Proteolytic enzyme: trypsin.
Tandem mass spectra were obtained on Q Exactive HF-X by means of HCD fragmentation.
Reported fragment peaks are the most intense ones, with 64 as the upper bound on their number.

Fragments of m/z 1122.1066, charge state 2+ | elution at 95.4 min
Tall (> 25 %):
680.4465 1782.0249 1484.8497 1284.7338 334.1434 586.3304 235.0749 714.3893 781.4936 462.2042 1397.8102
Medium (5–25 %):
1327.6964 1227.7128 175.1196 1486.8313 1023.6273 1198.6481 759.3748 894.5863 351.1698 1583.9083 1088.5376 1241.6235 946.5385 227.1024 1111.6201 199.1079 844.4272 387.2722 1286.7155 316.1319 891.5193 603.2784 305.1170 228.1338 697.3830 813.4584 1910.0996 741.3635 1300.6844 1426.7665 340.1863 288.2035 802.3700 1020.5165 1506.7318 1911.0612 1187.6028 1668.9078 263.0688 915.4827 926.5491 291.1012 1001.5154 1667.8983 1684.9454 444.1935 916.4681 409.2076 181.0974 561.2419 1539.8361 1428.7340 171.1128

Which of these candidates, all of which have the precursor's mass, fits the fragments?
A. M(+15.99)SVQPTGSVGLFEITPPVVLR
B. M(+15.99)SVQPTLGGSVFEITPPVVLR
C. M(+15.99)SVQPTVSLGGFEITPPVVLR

Select C (M(+15.99)SVQPTVSLGGFEITPPVVLR). Matches (b and y ions) = 15 for A, 15 for B and 20 for C.

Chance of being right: 99%
Ion assignments:
| m/z | ion |
|---|---|
| 175.12 | y1 |
| 288.20 | y2 |
| 387.27 | y3 |
| 680.45 | y6 |
| 781.49 | y7 |
| 894.59 | y8 |
| 1023.63 | y9 |
| 1227.71 | y11 |
| 1284.73 | y12 |
| 1397.81 | y13 |
| 1484.85 | y14 |
| 1583.91 | y15 |
| 1684.95 | y16 |
| 1782.02 | y17 |
| 891.52 | y17++ |
| 1910.10 | y18 |
| 235.07 | b2 |
| 334.14 | b3 |
| 462.20 | b4 |
| 759.37 | b7 |
| 946.54 | y18-H2O++ |
| 316.13 | b3-H2O |
| 444.19 | b4-H2O |
| 741.36 | b7-H2O |
| 171.11 | int(LG) |
| 181.10 | int(PT-H2O) |
| 199.11 | int(PT) |
| 228.13 | int(VQ) |